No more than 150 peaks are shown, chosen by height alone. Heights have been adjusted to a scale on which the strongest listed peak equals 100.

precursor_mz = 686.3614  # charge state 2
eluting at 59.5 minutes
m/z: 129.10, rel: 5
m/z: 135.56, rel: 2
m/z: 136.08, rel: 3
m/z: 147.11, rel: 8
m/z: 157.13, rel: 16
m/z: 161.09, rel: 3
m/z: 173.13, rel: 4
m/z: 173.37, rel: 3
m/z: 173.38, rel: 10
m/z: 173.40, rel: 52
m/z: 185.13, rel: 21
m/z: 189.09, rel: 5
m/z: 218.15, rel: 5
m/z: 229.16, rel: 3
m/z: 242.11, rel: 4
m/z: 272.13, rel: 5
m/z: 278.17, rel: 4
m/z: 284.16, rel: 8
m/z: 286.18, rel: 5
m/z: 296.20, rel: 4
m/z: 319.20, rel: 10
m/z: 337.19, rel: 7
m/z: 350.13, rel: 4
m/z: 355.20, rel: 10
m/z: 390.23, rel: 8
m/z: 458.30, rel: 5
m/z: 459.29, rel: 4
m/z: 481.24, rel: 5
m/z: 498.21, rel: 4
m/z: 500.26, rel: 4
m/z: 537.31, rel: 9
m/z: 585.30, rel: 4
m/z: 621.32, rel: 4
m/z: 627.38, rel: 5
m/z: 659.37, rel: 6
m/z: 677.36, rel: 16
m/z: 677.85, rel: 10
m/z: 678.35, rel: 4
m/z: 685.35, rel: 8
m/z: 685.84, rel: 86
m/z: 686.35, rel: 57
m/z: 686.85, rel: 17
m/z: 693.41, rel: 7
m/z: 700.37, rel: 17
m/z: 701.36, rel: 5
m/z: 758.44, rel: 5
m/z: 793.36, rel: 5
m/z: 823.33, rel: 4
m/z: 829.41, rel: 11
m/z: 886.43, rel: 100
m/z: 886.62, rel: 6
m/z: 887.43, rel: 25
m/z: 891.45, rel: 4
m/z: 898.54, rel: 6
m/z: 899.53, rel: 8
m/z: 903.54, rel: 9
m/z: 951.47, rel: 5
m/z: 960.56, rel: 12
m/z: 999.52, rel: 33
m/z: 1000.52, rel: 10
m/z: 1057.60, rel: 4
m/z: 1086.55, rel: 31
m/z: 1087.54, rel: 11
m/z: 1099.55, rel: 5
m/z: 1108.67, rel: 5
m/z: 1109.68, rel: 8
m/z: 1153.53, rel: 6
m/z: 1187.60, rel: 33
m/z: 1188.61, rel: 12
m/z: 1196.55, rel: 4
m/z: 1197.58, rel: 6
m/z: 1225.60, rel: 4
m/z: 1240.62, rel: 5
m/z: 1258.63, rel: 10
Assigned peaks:
y1-H2O	129.10
immonium Y	136.08
y1	147.11
a2	157.13
internal TS-CO	161.09
b2	185.13
internal TS	189.09
y2	218.15
b3	286.18
y3	319.20
internal GEY	350.13
b4-H2O	355.20
y4	390.23
y9++	500.26
y5	537.31
y11-H2O++	585.30
p-H2O++	677.36
p-NH3++	677.85
p-NH3++ isotope	678.35
y6	700.37
y6 isotope	701.36
y7	829.41
y8	886.43
y8 isotope	887.43
y9	999.52
y9 isotope	1000.52
y10	1086.55
y10 isotope	1087.54
y11	1187.60
y11 isotope	1188.61
b12	1225.60
y12-H2O	1240.62
y12	1258.63
Peptide call: LATSLGEYFATAK
Probability correct: 99%
Elemental formula: C63H98N14O20 | Calculated mass: 1370.7082 Da | Share of listed intensity explained: 52% | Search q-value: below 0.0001 | Source protein: Orotidine 5'-phosphate decarboxylase (pyrF, A0A0D8FSU2) | Protein positions: 48-60 | Protein's organism: Ferrimicrobium acidiphilum | Order taken from the database: none

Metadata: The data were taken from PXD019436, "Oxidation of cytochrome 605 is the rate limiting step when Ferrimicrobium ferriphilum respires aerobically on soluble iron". The sample originates from Ferrimicrobium acidiphilum DSM 19497. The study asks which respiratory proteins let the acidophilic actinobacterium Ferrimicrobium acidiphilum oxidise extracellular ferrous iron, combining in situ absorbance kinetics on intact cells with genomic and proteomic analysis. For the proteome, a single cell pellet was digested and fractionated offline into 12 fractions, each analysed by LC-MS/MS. Sample details: run type: fraction series; strain: DSM 19497; material: cells; fraction: basic reverse phase fraction 01. Enzyme used for proteolysis: trypsin. For these measurements the instrument was Orbitrap Fusion and fragmentation was done by HCD.